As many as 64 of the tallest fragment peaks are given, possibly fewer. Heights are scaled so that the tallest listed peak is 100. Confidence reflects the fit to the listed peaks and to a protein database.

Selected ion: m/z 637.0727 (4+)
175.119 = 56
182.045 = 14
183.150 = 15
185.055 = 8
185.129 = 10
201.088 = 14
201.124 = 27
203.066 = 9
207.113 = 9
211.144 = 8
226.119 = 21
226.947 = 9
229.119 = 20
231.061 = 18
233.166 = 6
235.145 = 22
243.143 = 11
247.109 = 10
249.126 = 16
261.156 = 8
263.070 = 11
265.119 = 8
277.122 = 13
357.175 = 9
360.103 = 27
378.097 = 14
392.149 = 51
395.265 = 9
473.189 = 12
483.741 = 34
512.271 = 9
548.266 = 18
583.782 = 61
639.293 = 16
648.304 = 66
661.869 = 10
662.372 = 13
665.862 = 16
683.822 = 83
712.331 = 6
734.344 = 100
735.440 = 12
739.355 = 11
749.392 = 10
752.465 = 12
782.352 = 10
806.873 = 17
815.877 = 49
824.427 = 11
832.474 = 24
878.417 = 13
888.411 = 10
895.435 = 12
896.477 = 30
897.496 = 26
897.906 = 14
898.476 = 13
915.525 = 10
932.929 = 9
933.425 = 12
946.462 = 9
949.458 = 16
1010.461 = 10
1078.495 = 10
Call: QTKPLIAYYTAEAEAGNTRYER (99%)
Mods: none
Molecular formula: C112H173N31O37
Monoisotopic mass: 2544.2609 Da
Intensity explained: 55%
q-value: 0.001
Neutral mass: 2544.262 Da
Identified fragments:
175.119 = 56 "y1"
182.045 = 14 "none"
183.150 = 15 "int PL-CO"
185.055 = 8 "none"
185.129 = 10 "int IA"
201.088 = 14 "int AE"
201.124 = 27 "none"
203.066 = 9 "none"
207.113 = 9 "none"
211.144 = 8 "int PL"
226.119 = 21 "none"
226.947 = 9 "none"
229.119 = 20 "none"
231.061 = 18 "none"
233.166 = 6 "none"
235.145 = 22 "none"
243.143 = 11 "none"
247.109 = 10 "int YT-H2O"
249.126 = 16 "none"
261.156 = 8 "none"
263.070 = 11 "none"
265.119 = 8 "int YT"
277.122 = 13 "none"
357.175 = 9 "none"
360.103 = 27 "none"
378.097 = 14 "none"
392.149 = 51 "none"
395.265 = 9 "int PLIA"
473.189 = 12 "none"
483.741 = 34 "y8++"
512.271 = 9 "none"
548.266 = 18 "y9++"
583.782 = 61 "y10++"
639.293 = 16 "y11-H2O++"
648.304 = 66 "y11++"
661.869 = 10 "none"
662.372 = 13 "none"
665.862 = 16 "none"
683.822 = 83 "y12++"
712.331 = 6 "none"
734.344 = 100 "y13++"
735.440 = 12 "b7-NH3"
739.355 = 11 "none"
749.392 = 10 "none"
752.465 = 12 "b7"
782.352 = 10 "none"
806.873 = 17 "y14-H2O++"
815.877 = 49 "y14++"
824.427 = 11 "none"
832.474 = 24 "none"
878.417 = 13 "y7-NH3"
888.411 = 10 "y15-H2O++"
895.435 = 12 "y7"
896.477 = 30 "none"
897.496 = 26 "none"
897.906 = 14 "none"
898.476 = 13 "none"
915.525 = 10 "b8"
932.929 = 9 "y16++"
933.425 = 12 "y16++ 13C"
946.462 = 9 "none"
949.458 = 16 "y8-NH3"
1010.461 = 10 "none"
1078.495 = 10 "y9-NH3"

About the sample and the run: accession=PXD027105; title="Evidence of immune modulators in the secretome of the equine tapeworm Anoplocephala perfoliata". Conditions of this sample: organism: Anoplocephala perfoliata; material: excretory-secretory products (culture supernatant of adult worms); medium: supplemented DMEM; time: 5 h in vitro maintenance. Proteolytic enzyme: trypsin. Recorded on Q Exactive HF.